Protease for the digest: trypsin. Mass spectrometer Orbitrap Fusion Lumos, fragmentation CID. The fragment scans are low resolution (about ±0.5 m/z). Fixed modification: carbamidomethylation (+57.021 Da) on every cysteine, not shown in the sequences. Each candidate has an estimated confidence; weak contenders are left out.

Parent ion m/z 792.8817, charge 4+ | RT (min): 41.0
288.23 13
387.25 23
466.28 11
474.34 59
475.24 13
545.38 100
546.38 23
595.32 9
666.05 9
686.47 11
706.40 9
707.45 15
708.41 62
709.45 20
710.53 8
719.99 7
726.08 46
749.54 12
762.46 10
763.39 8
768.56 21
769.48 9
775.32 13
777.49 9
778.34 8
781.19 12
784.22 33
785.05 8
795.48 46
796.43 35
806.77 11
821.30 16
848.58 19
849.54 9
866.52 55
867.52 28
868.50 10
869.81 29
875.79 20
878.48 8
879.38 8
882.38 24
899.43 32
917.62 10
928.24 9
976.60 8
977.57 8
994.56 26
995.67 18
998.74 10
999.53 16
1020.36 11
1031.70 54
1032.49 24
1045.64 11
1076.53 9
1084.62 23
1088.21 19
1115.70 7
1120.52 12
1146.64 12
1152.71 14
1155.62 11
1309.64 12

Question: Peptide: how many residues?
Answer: Peptide length = 28 residues.

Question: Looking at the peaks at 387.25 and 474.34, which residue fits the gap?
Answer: The separation is 87.09, consistent with serine (S) at residue mass 87.03.

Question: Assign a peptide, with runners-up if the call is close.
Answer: KHDVNAYTYTHNDGSQTELQASYASVLR (secure, 99%)

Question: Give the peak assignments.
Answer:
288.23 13 y2
387.25 23 y3
466.28 11 unknown
474.34 59 y4
475.24 13 y4 isotope
545.38 100 y5
546.38 23 y5 isotope
595.32 9 unknown
666.05 9 b11++
686.47 11 unknown
706.40 9 unknown
707.45 15 unknown
708.41 62 y6
709.45 20 y6 isotope
710.53 8 unknown
719.99 7 unknown
726.08 46 b19+++
749.54 12 unknown
762.46 10 unknown
763.39 8 unknown
768.56 21 unknown
769.48 9 unknown
775.32 13 unknown
777.49 9 unknown
778.34 8 unknown
781.19 12 unknown
784.22 33 unknown
785.05 8 unknown
795.48 46 y7
796.43 35 unknown
806.77 11 unknown
821.30 16 unknown
848.58 19 unknown
849.54 9 unknown
866.52 55 y8
867.52 28 y8 isotope
868.50 10 unknown
869.81 29 unknown
875.79 20 unknown
878.48 8 unknown
879.38 8 unknown
882.38 24 unknown
899.43 32 b24+++
917.62 10 unknown
928.24 9 unknown
976.60 8 y9-H2O
977.57 8 unknown
994.56 26 y9
995.67 18 y9 isotope
998.74 10 unknown
999.53 16 unknown
1020.36 11 unknown
1031.70 54 b18++
1032.49 24 unknown
1045.64 11 unknown
1076.53 9 unknown
1084.62 23 unknown
1088.21 19 b19++
1115.70 7 unknown
1120.52 12 y20++
1146.64 12 unknown
1152.71 14 unknown
1155.62 11 unknown
1309.64 12 unknown

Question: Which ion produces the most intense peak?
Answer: Peak m/z 545.38 -> y5: the last 5 residues (ASVLR), charge 1+.

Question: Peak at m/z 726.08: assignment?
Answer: At m/z 726.08: b19+++, corresponding to the first 19 residues (KHDVNAYTYTHNDGSQTEL), charge 3+.

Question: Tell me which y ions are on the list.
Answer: y2, y3, y4, y5, y6, y7, y8, y9 and y20.

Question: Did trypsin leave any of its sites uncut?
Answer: 1 altogether: after K1.